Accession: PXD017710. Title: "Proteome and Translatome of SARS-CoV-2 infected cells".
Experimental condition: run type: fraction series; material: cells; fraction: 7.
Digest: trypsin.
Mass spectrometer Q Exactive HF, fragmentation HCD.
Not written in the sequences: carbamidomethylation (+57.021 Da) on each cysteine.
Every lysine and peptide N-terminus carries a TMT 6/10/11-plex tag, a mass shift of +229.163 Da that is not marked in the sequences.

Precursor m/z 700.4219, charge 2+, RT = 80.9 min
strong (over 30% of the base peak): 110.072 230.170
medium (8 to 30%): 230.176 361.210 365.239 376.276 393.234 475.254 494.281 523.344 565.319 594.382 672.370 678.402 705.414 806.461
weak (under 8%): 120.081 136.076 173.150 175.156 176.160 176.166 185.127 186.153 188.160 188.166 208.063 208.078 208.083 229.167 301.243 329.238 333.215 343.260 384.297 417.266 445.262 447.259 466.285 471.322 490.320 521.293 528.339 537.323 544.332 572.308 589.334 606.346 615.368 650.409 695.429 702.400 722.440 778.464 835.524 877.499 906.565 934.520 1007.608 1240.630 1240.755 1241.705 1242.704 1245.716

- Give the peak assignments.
  376.28 (y1), 523.34 (y2), 594.38 (y3), 722.44 (y4), 835.52 (y5), 906.57 (y6), 1007.61 (y7), 393.23 (b1), 494.28 (b2), 565.32 (b3), 678.40 (b4), 806.46 (b5), 877.50 (b6), 705.41 (y4-NH3), 365.24 (a1), 466.29 (a2), 537.32 (a3), 650.41 (a4), 778.46 (a5), 120.08 (imm F), 136.08 (imm Y), 230.17 (cleaved tag)

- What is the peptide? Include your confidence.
  YTALQAFK - 0.99